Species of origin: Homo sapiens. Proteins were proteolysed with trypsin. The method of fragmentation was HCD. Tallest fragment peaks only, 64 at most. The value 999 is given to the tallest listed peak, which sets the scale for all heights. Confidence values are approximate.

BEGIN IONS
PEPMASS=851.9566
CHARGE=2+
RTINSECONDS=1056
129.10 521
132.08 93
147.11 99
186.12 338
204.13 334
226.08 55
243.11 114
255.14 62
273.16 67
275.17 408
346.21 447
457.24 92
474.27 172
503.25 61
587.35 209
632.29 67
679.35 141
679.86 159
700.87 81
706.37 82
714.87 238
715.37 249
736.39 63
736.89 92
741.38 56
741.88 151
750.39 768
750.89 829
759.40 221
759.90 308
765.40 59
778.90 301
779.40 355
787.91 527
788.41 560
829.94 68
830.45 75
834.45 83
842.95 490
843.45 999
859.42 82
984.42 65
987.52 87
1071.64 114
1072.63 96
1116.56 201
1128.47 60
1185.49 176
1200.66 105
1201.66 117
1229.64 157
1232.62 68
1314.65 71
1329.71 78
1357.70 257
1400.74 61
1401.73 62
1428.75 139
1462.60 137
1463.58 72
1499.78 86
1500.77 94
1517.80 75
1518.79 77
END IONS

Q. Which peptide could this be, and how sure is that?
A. GKSTEEARKELQAAGK (0.99)

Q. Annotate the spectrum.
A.
  147.11 y1
  204.13 y2
  275.17 y3
  346.21 y4
  474.27 y5
  587.35 y6
  1200.66 y11
  1329.71 y12
  1517.80 y14
  759.40 y14++
  186.12 b2
  273.16 b3
  503.25 b5
  632.29 b6
  859.42 b8
  987.52 b9
  1116.56 b10
  1229.64 b11
  1357.70 b12
  679.35 b12++
  1428.75 b13
  714.87 b13++
  1499.78 b14
  750.39 b14++
  778.90 b15++
  129.10 y1-H2O
  457.24 y5-NH3
  1500.77 y14-NH3
  750.89 y14-NH3++
  255.14 b3-H2O
  706.37 b13-NH3++
  741.38 b14-H2O++
  741.88 b14-NH3++
  1400.74 a13
  842.95 precursor-H2O++
  843.45 precursor-NH3++
  679.86 b12++ M+1
  715.37 b13++ M+1
  759.90 y14++ M+1
  779.40 b15++ M+1
  1201.66 y11 M+1
  1401.73 a13 M+1

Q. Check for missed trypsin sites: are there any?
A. The number of missed sites is 3: after K2, R8 and K9.